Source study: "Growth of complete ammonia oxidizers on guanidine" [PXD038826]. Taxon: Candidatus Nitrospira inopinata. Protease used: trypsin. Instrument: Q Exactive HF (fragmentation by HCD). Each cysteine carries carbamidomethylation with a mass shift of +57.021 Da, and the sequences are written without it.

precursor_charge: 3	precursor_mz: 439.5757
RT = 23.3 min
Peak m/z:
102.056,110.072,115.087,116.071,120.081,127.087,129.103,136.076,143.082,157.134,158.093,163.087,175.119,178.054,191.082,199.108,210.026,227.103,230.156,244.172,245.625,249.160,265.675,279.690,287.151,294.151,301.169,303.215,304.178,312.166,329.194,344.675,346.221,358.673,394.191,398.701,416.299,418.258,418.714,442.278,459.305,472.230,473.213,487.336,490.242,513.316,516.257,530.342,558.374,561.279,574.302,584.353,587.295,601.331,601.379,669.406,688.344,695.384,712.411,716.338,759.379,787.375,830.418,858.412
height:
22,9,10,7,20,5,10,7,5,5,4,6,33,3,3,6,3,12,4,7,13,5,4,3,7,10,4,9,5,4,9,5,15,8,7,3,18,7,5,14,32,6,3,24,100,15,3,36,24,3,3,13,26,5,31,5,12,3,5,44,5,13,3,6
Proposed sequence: FRADPEAALK(carb)R
Confidence: fairly high
Alternatives: none found
Calculated mass: 1315.6997 Da | Error: +4.2 ppm | Intensity explained: 74% | Backbone bonds with an ion: 8 of 10 | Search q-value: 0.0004 | From protein: Copper-exporting ATPase (copA, A0A0S4KSN7) | Measured neutral mass: 1315.705 Da | Order taken from the database: F1-R2, A3-D4
Identified fragments: 102.056 immonium E; 115.087 internal AA-CO; 120.081 immonium F; 143.082 internal AA; 158.093 y1-NH3+; 175.119 y1+; 199.108 internal PE-CO; 227.103 internal PE; 230.156 y3++; 245.625 b4++; 265.675 y4++; 287.151 b2-NH3+; 294.151 b5++; 304.178 b2+; 329.194 y2-NH3+; 346.221 y2+; 358.673 b6++; 394.191 b7++; 442.278 y3-NH3+; 459.305 y3+; 472.230 b4-H2O+; 473.213 b4-NH3+; 490.242 b4+; 513.316 y4-NH3+; 530.342 y4+; 584.353 y5-NH3+; 587.295 b5+; 601.379 y5+; 688.344 a6+; 712.411 y6-H2O+; 716.338 b6+; 759.379 a7+; 787.375 b7+; 830.418 a8+; 858.412 b8+